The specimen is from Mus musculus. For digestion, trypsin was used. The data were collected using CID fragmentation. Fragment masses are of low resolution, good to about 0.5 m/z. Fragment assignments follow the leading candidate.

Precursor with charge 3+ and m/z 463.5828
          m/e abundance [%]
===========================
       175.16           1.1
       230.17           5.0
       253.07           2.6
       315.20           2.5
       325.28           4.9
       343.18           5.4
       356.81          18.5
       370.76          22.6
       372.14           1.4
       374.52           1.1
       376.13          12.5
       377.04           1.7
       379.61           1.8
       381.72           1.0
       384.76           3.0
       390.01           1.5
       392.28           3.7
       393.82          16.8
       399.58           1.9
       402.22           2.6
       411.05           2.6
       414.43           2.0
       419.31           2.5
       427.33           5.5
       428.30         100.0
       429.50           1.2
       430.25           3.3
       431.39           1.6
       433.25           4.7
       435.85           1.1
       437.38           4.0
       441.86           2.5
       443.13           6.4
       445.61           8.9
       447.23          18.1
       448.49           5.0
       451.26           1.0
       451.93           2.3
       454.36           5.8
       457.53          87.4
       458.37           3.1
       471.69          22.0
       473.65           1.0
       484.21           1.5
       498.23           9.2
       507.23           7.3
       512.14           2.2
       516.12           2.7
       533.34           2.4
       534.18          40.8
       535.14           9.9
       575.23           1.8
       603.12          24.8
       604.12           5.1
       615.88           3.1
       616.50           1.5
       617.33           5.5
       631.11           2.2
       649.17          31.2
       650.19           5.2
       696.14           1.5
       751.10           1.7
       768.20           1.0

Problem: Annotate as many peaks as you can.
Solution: 325.28 y4^2 | 370.76 b5^2 | 376.13 y1 | 377.04 y1+i | 393.82 y5^2 | 428.30 b6^2 | 443.13 b3 | 447.23 y2 | 457.53 p-H2O^3 | 471.69 b7^2 | 498.23 b8-H2O^2 | 507.23 b8^2 | 534.18 y3 | 535.14 y3+i | 603.12 b4 | 604.12 b4+i | 649.17 y4 | 650.19 y4+i

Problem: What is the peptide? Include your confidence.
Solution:
#1 (+229.16)-AAAC(+57.02)HDSAK(+229.16) (0.99)

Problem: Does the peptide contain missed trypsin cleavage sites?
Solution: No site was missed.